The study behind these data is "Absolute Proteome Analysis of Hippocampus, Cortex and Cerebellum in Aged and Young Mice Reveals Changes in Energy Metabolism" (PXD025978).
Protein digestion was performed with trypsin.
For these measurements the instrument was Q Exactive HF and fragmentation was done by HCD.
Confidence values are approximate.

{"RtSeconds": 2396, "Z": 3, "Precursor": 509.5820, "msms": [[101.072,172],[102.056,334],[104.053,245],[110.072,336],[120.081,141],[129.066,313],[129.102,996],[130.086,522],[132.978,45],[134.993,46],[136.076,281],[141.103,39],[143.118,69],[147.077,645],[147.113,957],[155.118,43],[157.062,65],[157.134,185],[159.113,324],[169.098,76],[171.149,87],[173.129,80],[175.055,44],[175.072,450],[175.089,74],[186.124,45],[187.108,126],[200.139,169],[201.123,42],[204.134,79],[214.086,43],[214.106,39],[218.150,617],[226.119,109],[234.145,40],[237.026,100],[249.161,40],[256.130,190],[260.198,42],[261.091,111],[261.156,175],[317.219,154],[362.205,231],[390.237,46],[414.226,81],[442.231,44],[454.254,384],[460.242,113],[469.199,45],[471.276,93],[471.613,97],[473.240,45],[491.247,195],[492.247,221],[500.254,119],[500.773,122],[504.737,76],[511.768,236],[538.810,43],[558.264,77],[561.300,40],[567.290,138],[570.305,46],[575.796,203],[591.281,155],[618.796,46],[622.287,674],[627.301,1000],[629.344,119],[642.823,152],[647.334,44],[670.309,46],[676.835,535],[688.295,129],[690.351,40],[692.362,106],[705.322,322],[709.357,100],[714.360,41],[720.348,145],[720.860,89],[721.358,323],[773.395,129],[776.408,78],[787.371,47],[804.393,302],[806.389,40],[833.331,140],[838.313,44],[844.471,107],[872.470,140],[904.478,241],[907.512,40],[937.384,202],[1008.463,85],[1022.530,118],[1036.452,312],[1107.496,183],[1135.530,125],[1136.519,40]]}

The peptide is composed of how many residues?
14 residues in total.

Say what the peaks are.
101.072	immonium Q
129.102	y1-H2O+
130.086	y1-NH3+
136.076	immonium Y
147.077	a2+
147.113	y1+
157.062	b2-H2O+
159.113	y3++
175.072	b2+
200.139	y2-H2O+
201.123	y2-NH3+
218.150	y2+
256.130	b3-H2O+
317.219	y3+
362.205	int. YVV
454.254	y8++
511.768	y9++
575.796	y10++
627.301	y11++
676.835	y12++
720.348	y13++
1022.530	y9+

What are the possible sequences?
SSVCQN(deam)GRDYVVAK, 0.99

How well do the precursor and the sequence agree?
The expected m/z is 509.5804, making the error +3.1 ppm.

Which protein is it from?
Sortilin (Sort1, Q6PHU5), residues 646 to 659.

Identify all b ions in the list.
b2.

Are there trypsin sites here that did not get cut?
The chain stayed uncut after R8, which makes 1.